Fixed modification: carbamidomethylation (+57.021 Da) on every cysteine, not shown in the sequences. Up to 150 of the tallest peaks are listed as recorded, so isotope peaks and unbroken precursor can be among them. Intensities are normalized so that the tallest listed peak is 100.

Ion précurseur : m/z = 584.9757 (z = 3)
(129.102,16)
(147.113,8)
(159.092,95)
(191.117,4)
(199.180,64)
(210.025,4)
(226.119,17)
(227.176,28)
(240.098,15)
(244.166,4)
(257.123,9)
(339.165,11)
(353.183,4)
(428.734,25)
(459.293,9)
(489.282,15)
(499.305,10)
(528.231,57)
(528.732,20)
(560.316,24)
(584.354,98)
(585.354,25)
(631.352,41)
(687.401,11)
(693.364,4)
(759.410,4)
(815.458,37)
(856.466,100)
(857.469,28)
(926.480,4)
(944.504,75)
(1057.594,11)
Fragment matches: immonium W 159.092, int. PQ 226.119, b2-NH3+ 240.098, b2+ 257.123, b3-NH3+ 339.165, y9++ 428.734, y5+ 489.282, y6+ 560.316, y7+ 631.352, b6-H2O+ 693.364, y8+ 759.410, y9+ 856.466, y9+ iso1 857.469
Call: QQVVQQWPQAAGSLGR
Match confidence: 90%
Calculated mass: 1751.9067 Da
Matched intensity: 44%
Taxon: Pseudomonas putida
Neutral mass: 1751.905 Da
Order taken from the database: V3-W7, G12-R16

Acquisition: The sample comes from Pseudomonas putida KT2440. The sample: strain: PaW85 (KT2440 isogenic); material: whole cells; genotype: wild type; medium: M9 glucose + casamino acids; time: mid-log phase. Proteolysis: trypsin. The peptides were measured on LTQ Orbitrap XL.